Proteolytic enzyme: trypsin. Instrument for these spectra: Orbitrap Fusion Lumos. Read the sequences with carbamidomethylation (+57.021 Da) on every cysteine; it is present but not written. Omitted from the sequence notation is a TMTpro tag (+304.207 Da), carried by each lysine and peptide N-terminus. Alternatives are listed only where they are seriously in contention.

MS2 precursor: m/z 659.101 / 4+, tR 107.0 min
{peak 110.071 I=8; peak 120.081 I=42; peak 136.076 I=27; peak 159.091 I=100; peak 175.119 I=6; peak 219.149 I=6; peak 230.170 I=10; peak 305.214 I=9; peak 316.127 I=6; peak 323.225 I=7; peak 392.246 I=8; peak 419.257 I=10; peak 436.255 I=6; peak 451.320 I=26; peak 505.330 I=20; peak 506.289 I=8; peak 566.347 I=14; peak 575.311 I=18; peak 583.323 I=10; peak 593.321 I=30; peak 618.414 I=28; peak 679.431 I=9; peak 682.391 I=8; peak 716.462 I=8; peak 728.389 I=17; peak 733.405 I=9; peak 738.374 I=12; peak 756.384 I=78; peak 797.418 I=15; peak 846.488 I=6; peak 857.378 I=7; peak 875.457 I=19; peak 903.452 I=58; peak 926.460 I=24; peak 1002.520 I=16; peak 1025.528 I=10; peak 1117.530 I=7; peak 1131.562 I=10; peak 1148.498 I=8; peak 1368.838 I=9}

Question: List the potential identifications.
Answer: MFVDEVVTGQECGVVLDK
Confidence: 99%
Lower-ranked matches: none

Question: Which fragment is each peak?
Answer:
imm F 120.081
y1 451.320
b5 926.460
b4 797.418
y2 566.347
b2 583.323
b6 1025.528
whole tag 305.214
y3 679.431
b3 682.391
b1 436.255

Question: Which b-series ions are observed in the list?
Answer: b1, b2, b3, b4, b5 and b6.

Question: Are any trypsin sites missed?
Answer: Zero.

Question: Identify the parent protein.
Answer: Alanine--tRNA ligase, cytoplasmic (Aars1, Q8BGQ7), residues 514 to 531.